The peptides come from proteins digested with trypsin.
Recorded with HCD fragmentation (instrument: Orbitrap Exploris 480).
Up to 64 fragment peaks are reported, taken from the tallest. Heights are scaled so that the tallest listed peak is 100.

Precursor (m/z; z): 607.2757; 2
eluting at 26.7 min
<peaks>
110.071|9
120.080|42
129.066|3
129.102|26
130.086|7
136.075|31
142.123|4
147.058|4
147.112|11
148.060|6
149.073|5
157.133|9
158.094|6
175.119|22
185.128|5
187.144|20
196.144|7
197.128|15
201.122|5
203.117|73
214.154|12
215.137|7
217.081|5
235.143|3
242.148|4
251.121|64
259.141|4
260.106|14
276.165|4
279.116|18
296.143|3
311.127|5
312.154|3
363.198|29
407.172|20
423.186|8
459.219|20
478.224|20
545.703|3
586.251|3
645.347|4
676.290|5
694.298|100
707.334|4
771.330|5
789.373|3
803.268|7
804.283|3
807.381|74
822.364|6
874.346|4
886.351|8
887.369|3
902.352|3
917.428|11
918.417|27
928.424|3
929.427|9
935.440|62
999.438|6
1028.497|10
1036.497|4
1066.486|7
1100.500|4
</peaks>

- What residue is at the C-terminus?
  Arginine, symbol R.

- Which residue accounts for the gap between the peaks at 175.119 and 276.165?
  Gap 101.046: threonine (T), residue mass 101.048.

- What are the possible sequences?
  1. FMQISEDSTR (0.99)

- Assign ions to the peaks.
  Imm-F (120.080); y1-NH3 (158.094); y1 (175.119); int. IS (201.122); int. QI-CO (214.154); int. SE (217.081); int. QI (242.148); a2 (251.121); y2-NH3 (259.141); int. MQ (260.106); y2 (276.165); b2 (279.116); y3 (363.198); b3 (407.172); y8-H2O++ (459.219); y4 (478.224); y6-H2O (676.290); y6 (694.298); y7-H2O (789.373); y7 (807.381); y8-H2O (917.428); y8-NH3 (918.417); y8 (935.440); y9 (1066.486)

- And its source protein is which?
  SLIT-ROBO Rho GTPase-activating protein 1 (SRGAP1, Q7Z6B7), residues 129 to 138.